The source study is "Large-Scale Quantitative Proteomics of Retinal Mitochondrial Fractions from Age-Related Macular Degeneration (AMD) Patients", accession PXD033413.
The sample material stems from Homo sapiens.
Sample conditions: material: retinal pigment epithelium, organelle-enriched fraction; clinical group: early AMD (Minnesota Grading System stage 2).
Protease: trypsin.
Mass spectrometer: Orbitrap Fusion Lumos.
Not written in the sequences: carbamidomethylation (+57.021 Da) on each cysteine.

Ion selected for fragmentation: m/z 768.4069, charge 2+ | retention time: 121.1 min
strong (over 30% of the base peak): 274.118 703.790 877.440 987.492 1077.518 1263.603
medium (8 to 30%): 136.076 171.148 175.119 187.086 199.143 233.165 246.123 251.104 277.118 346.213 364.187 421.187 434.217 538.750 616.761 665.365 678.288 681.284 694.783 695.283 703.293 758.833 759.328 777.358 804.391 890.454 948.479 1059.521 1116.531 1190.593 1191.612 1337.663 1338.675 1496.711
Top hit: VVFIEAPDFETLR
Confidence: 0.99
Elemental formula: C72H110N16O21; Calculated monoisotopic mass: 1534.8031 Da; Mass error: -2.5 ppm; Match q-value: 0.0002; Residues whose order the peaks leave open: P7-D8, F9-L12
What each peak is: 1077.518 y9, 877.440 y7, 948.479 y8, 199.143 b2, 1190.593 y10, 665.365 y5, 346.213 b3, 171.148 a2, 1338.675 y11 iso1, 1337.663 y11, 175.119 y1, 1059.521 y9-H2O